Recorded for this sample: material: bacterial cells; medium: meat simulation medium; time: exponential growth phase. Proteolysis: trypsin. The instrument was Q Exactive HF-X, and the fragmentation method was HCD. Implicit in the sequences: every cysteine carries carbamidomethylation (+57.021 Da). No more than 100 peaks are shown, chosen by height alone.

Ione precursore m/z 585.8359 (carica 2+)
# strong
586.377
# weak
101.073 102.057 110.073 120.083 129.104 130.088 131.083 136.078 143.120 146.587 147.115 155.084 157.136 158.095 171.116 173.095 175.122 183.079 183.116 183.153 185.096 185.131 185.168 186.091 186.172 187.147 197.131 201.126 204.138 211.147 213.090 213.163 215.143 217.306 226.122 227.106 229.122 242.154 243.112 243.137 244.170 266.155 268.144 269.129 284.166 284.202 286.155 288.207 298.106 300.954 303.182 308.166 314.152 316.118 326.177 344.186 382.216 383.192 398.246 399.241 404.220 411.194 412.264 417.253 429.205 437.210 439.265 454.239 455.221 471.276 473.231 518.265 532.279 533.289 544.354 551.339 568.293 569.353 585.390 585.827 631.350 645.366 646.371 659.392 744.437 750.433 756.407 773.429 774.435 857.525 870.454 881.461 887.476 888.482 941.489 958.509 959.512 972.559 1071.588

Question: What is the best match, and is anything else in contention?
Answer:
1. VIANQIDEIR	very high

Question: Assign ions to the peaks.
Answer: 175.122 -> y1, 288.207 -> y2, 417.253 -> y3, 532.279 -> y4, 645.366 -> y5, 773.429 -> y6, 887.476 -> y7, 958.509 -> y8, 1071.588 -> y9, 213.163 -> b2, 284.202 -> b3, 398.246 -> b4, 158.095 -> y1-NH3, 399.241 -> y3-H2O, 756.407 -> y6-NH3, 941.489 -> y8-NH3, 185.168 -> a2, 314.152 -> internal-ANQ, 101.073 -> imm(Q), 102.057 -> imm(E), 186.172 -> a2 M+1, 646.371 -> y5 M+1, 774.435 -> y6 M+1, 888.482 -> y7 M+1, 959.512 -> y8 M+1
Another precursor seems to contribute: EADIIINAGEK (2+, m/z 586.82): 147.115 -> y1, 316.118 -> b3, 404.220 -> y4, 429.205 -> b4, 518.265 -> y5, 631.350 -> y6, 744.437 -> y7, 857.525 -> y8